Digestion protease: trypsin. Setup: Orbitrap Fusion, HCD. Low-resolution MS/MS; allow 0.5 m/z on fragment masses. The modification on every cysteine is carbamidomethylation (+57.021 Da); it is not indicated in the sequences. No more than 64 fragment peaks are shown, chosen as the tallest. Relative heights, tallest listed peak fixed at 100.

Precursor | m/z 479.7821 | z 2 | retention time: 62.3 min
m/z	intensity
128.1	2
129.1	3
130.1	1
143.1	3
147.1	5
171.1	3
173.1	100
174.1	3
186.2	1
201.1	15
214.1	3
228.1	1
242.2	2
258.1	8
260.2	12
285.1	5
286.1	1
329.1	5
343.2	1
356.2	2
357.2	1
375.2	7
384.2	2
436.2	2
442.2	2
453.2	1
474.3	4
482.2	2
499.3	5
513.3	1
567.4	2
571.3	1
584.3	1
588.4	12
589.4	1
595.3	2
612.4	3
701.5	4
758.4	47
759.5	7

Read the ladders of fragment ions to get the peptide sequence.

Precursor neutral mass is 957.550 Da (m/z 479.7821, charge state 2+).

Series: y; read from: C-terminus; start: water plus a proton (19.018):
y1 147.1: +128.1 = K/Q
y2 260.2: +113.1 = L/I
y3 375.2: +115.0 = D
y4 474.3: +99.1 = V
y5 588.4: +114.1 = N
y6 701.5: +113.1 = L/I
y7 758.4: +56.9 = G
Between the last y ion and the whole peptide (MH+): 200.2 = a gap, perhaps A + E, or L/I + S, or T + V

b ions read from the N-terminal end; the starting point is a proton (1.007):
b2 201.1: +200.1 = a gap, perhaps A + E, or L/I + S, or T + V
b3 258.1: +57.0 = G
b(n) 584.3: +326.2 = perhaps Y + Y
Last b ion to whole peptide (MH+, less water): 356.2 = an unresolved gap

Result: <200.1>GLNVDL(K/Q), incomplete where a mass is shown. I and L are not distinguished.

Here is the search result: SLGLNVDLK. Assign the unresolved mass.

SL accounts for the 200.1 gap (calc. 200.116).
Total: 957.549 Da calculated, 957.550 Da from the precursor.

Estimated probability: 0.99
Fragment assignments:
m/z 147.1: y1
m/z 260.2: y2
m/z 375.2: y3
m/z 474.3: y4
m/z 588.4: y5
m/z 701.5: y6
m/z 758.4: y7
m/z 201.1: b2
m/z 258.1: b3
m/z 584.3: b6
m/z 129.1: y1-H2O
m/z 173.1: a2
m/z 589.4: y5 iso1
m/z 759.5: y7 iso1